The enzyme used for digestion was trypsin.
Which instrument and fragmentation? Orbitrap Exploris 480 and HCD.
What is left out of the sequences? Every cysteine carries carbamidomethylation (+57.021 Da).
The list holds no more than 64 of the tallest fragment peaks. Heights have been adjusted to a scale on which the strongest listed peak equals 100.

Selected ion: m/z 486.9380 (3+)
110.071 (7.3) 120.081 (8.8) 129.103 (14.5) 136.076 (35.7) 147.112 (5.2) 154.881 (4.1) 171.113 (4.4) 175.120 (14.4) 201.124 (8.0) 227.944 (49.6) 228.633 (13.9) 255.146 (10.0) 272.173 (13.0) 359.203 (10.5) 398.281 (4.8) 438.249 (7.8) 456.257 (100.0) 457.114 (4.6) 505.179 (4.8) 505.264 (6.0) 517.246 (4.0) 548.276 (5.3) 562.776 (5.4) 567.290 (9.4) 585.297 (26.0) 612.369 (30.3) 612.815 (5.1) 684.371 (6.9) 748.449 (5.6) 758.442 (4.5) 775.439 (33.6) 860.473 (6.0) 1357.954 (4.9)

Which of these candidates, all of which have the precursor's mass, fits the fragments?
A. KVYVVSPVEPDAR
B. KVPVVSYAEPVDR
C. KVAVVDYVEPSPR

C, KVAVVDYVEPSPR.

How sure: 0.99
Assignments: 175.12 = y1, 272.17 = y2, 359.20 = y3, 456.26 = y4, 228.63 = y4²⁺, 585.30 = y5, 684.37 = y6, 398.28 = b4, 612.37 = b6, 775.44 = b7, 255.15 = y2-NH3, 438.25 = y4-H2O, 567.29 = y5-H2O, 171.11 = int. VA, 136.08 = imm Y